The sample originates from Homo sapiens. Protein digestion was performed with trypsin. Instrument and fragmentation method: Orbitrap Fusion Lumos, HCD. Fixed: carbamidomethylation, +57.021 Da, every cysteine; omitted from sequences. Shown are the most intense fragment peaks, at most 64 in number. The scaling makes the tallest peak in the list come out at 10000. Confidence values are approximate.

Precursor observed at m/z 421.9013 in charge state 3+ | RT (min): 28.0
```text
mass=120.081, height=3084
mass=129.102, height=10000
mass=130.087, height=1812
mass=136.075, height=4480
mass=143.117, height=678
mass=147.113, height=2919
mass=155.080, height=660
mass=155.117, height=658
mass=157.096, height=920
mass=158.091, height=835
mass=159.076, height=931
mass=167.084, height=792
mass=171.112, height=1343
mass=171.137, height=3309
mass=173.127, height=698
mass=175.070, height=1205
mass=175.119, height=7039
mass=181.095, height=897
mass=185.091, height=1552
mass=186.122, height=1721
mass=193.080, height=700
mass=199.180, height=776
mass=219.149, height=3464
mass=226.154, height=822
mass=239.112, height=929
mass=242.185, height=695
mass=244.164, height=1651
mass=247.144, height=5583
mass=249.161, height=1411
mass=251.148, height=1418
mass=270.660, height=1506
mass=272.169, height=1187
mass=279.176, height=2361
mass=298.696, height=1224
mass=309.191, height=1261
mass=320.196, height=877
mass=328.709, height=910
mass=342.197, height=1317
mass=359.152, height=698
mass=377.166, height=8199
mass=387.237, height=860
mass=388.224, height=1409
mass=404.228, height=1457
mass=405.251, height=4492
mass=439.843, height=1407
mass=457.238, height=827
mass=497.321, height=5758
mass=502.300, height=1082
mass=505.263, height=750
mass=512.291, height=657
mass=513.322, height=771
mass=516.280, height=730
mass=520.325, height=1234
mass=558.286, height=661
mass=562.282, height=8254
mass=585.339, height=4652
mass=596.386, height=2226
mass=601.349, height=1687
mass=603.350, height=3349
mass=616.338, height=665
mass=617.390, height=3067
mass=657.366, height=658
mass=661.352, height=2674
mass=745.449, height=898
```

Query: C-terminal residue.
Residue: serine (S).

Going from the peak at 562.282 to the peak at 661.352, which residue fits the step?
The gap comes to 99.070. The residue that fits is valine (V), residue mass 99.068.

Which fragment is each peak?
193.080,y2
377.166,y4
505.263,y5
562.282,y6
661.352,y7
242.185,b2
405.251,b3
502.300,b4
603.350,b5
175.070,y2-H2O
359.152,y4-H2O
387.237,b3-H2O
388.224,b3-NH3
585.339,b5-H2O
136.075,imm(Y)

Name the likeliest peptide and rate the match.
#1 KLYPTVGKPSSS [0.99]